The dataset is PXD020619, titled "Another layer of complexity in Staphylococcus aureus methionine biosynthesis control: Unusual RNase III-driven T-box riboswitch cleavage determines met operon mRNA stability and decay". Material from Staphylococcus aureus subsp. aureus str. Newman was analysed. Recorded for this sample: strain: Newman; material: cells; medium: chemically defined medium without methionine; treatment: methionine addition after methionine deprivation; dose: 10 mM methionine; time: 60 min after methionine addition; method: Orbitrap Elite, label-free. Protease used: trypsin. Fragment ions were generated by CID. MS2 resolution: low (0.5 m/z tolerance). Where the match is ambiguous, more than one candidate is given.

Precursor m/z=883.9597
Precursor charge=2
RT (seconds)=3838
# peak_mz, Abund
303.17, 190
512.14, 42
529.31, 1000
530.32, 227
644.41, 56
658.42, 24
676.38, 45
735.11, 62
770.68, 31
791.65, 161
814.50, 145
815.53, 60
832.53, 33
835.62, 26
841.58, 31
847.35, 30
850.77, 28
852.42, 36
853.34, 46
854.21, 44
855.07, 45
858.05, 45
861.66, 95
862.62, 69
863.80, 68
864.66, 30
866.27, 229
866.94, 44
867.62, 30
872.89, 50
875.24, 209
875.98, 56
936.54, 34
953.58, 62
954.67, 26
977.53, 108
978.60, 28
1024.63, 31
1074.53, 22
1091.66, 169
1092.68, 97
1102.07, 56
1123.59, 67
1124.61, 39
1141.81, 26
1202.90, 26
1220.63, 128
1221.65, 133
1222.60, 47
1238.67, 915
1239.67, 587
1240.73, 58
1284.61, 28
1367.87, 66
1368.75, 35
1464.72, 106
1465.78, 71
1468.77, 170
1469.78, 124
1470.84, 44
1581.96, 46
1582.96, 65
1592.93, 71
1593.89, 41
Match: [Carbamidomethyl]-KLTFENYGLDPEKR - 80% or K[Carbamidomethyl]LTFENYGLDPEKR - 10%
Localization is not certain.
Source protein: Transketolase (tkt, P66962)
Taxon: Staphylococcus aureus
Measured neutral mass: 1765.905 Da
Ion assignments under the best match:
* 303.17 = y2
* 529.31 = y4
* 644.41 = y5
* 658.42 = b5-H2O
* 676.38 = b5
* 735.11 = y12++
* 791.65 = y13++
* 814.50 = y7
* 815.53 = y7 isotope
* 875.24 = precursor-H2O++
* 936.54 = b7-NH3
* 953.58 = b7
* 954.67 = b7 isotope
* 977.53 = y8
* 978.60 = y8 isotope
* 1074.53 = y9-NH3
* 1091.66 = y9
* 1092.68 = y9 isotope
* 1123.59 = b9
* 1124.61 = b9 isotope
* 1220.63 = y10
* 1221.65 = b10-NH3
* 1222.60 = b10-NH3 isotope
* 1238.67 = b10
* 1239.67 = b10 isotope
* 1464.72 = b12
* 1465.78 = b12 isotope
* 1468.77 = y12
* 1469.78 = y12 isotope
* 1581.96 = y13
* 1592.93 = b13
* 1593.89 = b13 isotope